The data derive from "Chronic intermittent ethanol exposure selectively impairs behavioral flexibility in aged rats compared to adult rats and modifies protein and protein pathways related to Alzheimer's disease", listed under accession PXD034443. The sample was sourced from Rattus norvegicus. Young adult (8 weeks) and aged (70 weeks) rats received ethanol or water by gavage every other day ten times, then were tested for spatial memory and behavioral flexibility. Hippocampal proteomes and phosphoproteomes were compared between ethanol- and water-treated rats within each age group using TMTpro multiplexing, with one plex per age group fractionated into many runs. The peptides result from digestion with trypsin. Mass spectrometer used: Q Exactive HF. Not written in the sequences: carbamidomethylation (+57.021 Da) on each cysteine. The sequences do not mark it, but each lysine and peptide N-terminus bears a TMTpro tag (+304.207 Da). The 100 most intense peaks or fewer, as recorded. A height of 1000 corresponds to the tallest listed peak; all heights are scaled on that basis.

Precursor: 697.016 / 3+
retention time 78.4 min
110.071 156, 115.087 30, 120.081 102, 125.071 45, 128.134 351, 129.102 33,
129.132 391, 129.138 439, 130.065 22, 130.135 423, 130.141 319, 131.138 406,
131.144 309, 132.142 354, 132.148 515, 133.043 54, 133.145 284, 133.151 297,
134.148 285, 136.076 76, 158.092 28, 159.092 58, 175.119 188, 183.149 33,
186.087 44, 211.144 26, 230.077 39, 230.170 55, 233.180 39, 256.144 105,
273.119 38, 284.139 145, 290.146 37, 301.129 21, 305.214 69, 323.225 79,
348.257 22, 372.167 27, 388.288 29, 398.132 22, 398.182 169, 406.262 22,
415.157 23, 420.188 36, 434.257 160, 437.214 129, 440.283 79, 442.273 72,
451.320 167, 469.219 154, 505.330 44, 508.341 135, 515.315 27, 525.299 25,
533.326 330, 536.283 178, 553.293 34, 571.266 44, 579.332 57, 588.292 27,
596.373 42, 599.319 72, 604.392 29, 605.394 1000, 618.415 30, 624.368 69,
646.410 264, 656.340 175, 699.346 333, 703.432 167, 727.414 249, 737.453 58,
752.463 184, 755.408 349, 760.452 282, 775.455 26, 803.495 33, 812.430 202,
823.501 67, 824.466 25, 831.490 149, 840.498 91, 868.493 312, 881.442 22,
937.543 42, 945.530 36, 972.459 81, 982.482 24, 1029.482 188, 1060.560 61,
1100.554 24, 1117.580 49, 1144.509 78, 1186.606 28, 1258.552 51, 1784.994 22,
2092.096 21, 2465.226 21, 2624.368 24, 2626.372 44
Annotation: 175.119 [y1 +R], 290.146 [y2 +D], 437.214 [y3 +F], 536.283 [y4 +V], 699.346 [y5 +Y], 812.430 [y6 +L], 972.459 [y7 +C], 1029.482 [y8 +G], 1144.509 [y9 +D], 1258.552 [y10 +N], 434.257 [b1 +E], 533.326 [b2 +V], 646.410 [b3 +L], 703.432 [b4 +G], 760.452 [b5 +G], 831.490 [b6 +A], 945.530 [b7 +N], 1060.560 [b8 +D], 1117.580 [b9 +G], 158.092 [y1-NH3], 273.119 [y2-NH3], 420.188 [y3-NH3], 515.315 [b2-H2O], 1100.554 [b9-NH3], 406.262 [a1], 505.330 [a2], 618.415 [a3], 803.495 [a6], 186.087 [internal GGA], 120.081 [immonium F], 133.043 [immonium C(cam)], 136.076 [immonium Y], 305.214 [whole tag], 128.134 [reporter], 129.132 [reporter], 129.138 [reporter], 130.135 [reporter], 130.141 [reporter], 131.138 [reporter], 131.144 [reporter], 132.142 [reporter], 132.148 [reporter], 133.145 [reporter], 133.151 [reporter], 134.148 [reporter]
Possible sequences:
1) EVLGGANDGCLYVFDR [secure, 99%]
Modifications: only the fixed ones; Monoisotopic mass: 2088.0271 Da; Intensity explained: 62%; Backbone bonds with an ion: 15 of 15; From protein: DDB1- and CUL4-associated factor 11 (Dcaf11, Q5M9G8); Protein positions: 279-294; Species: Rattus norvegicus; Order taken from the database: none